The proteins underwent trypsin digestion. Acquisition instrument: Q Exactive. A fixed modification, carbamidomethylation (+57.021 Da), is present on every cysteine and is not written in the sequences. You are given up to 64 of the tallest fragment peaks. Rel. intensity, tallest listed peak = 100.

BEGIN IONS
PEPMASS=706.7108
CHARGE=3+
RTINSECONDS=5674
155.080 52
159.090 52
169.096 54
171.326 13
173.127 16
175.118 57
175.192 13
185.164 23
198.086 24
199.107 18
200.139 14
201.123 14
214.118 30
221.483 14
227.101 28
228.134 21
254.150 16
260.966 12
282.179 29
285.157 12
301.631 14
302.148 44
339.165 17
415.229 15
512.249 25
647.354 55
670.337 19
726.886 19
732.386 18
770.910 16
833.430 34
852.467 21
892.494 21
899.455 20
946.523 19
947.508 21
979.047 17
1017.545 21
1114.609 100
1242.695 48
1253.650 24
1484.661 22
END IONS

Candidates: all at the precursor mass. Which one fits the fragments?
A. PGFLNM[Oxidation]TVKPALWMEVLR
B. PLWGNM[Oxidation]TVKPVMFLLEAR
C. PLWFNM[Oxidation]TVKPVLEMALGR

Answer: A
b and y ions that find a matching peak: 11 for A, 1 for B and 1 for C.

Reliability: 0.99
Ion assignments:
155.08: b2
159.09: W immonium
169.10: int(PA)
173.13: int(TV-CO)
175.12: y1
200.14: int(LN-CO)
201.12: int(TV)
228.13: int(LN)
282.18: int(PAL)
302.15: b3
415.23: b4
512.25: b5-NH3
647.35: y5
833.43: y6
852.47: y14 2+
946.52: y7
1017.55: y8
1114.61: y9
1242.70: y10